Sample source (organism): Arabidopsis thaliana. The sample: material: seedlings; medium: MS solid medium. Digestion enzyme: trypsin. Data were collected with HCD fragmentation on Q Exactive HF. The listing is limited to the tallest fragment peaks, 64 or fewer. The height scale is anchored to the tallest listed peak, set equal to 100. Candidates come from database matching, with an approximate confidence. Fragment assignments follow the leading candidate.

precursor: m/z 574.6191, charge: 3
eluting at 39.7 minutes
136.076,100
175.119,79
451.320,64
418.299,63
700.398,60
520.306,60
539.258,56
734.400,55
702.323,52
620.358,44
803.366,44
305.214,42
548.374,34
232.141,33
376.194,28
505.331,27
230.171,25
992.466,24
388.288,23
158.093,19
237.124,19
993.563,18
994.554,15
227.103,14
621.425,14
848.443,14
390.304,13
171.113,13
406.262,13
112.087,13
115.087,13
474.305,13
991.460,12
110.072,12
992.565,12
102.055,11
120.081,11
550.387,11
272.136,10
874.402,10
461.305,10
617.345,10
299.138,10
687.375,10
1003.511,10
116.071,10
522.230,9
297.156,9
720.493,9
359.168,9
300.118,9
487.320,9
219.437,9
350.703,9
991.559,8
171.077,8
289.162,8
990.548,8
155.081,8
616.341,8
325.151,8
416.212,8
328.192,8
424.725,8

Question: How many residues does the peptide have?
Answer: Residues: 12.

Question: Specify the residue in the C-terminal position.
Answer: Arginine, written R.

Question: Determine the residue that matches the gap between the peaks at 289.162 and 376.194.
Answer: The peaks are 87.032 apart, matching serine (S) with residue mass 87.032.

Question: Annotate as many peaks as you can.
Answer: {"175.119": "y1", "289.162": "y2", "376.194": "y3", "539.258": "y4", "702.323": "y5", "803.366": "y6", "874.402": "y7", "418.299": "b1", "505.331": "b2", "620.358": "b3", "734.400": "b4", "848.443": "b5", "158.093": "y1-NH3", "272.136": "y2-NH3", "359.168": "y3-NH3", "522.230": "y4-NH3", "487.320": "b2-H2O", "1003.511": "b7-NH3", "390.304": "a1", "112.087": "imm(R-NH3)", "136.076": "imm(Y)", "305.214": "intact tag"}

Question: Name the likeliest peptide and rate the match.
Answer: [TMTpro]-LSDNNATYYSNR
Assignment confidence: very strong

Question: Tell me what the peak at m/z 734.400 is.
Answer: The identity of the m/z 734.400 peak is b4: the first 4 residues (LSDN), charge 1+.

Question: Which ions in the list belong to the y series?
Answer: y1, y2, y3, y4, y5, y6 and y7.

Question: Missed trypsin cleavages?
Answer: None.